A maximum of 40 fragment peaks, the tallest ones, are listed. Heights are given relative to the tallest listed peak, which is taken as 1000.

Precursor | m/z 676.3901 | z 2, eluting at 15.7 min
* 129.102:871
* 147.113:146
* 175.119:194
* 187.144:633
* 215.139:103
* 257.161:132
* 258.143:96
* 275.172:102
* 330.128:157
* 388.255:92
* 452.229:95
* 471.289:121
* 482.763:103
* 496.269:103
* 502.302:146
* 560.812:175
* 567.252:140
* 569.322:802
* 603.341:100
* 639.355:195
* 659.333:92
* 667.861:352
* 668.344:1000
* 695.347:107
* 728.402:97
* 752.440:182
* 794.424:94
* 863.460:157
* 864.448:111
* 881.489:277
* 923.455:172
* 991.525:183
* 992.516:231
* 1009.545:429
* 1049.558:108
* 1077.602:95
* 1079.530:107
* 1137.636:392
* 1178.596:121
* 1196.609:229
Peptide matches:
* TIKQELHNLQK (confidence 0.99)
Chemical formula: C59H102N18O18; Calculated monoisotopic mass: 1350.7619 Da; Matched intensity: 64%; Bonds covered: 9 of 10; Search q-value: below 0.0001; Source protein: Uncharacterized protein (Celly_1163, F0RG25); Taxon: Cellulophaga lytica; Observed mass: 1350.766 Da; Order not fixed by the main ion series: T1-I2
Annotation: 129.102 = y1-H2O, 147.113 = y1, 187.144 = a2, 215.139 = b2, 257.161 = y2-H2O, 258.143 = y2-NH3, 275.172 = y2, 388.255 = y3, 471.289 = b4, 482.763 = b8^2+, 496.269 = y8-H2O^2+, 502.302 = y4, 560.812 = y9-NH3^2+, 569.322 = y9^2+, 603.341 = b10^2+, 639.355 = y5, 752.440 = y6, 864.448 = y7-NH3, 881.489 = y7, 991.525 = y8-H2O, 992.516 = y8-NH3, 1009.545 = y8, 1077.602 = b9, 1137.636 = y9
Probable co-eluting peptide: RFYASPAAGSAVR (2+), giving 175.119 = y1, 728.402 = y8, 1079.530 = b11, 1178.596 = b12, 1196.609 = y12

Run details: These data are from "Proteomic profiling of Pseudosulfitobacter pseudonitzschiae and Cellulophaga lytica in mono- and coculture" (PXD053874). The study covers Cellulophaga lytica and Pseudosulfitobacter pseudonitzschiae. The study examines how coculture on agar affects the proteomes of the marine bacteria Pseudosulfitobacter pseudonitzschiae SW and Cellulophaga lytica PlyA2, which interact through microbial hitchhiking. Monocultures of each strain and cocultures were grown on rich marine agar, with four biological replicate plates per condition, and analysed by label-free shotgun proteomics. The digesting enzyme was trypsin. Recorded with HCD fragmentation (instrument: Orbitrap Exploris 480).